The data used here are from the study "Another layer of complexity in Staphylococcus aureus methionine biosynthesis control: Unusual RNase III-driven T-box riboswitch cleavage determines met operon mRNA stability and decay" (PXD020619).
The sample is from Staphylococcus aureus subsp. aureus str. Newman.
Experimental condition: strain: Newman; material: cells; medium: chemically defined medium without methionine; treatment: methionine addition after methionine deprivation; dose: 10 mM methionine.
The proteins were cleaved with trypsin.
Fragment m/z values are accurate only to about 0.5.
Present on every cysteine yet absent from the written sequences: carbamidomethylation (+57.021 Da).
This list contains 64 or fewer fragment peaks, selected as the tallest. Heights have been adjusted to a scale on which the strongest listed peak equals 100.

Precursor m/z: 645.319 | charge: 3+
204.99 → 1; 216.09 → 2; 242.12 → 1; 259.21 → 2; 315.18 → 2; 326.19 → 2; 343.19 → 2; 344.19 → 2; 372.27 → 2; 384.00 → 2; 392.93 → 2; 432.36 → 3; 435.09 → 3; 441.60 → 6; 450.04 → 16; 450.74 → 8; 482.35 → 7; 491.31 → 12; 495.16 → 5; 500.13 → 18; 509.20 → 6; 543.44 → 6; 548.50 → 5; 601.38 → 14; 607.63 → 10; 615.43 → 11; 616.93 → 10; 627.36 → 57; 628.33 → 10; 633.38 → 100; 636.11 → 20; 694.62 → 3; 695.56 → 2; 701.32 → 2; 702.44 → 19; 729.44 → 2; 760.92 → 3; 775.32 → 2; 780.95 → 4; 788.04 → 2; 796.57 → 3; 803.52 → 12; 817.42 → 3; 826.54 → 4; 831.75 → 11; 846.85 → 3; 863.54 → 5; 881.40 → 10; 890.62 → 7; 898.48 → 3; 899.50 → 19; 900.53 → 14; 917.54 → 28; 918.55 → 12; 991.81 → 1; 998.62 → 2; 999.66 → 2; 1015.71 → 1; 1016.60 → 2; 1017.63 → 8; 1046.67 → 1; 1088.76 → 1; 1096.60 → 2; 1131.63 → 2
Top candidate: K(+8.01)SGSTGFGTSVNTSSNATSK(+8.01) (confident)
Modified residues: a heavy SILAC label on K1 and a heavy SILAC label on K20; Chemical formula: C65[13C]12H128N20[15N]4O33; Explained intensity: 22%; Measured neutral mass: 1932.935 Da
Matched peaks: 543.44 = y11-H2O++; 615.43 = y6; 616.93 = b13++; 702.44 = y7; 760.92 = b16++; 796.57 = b17++; 803.52 = y8; 899.50 = y19++ or y9-H2O; 917.54 = y9; 1016.60 = y10; 1017.63 = b11; 1131.63 = b12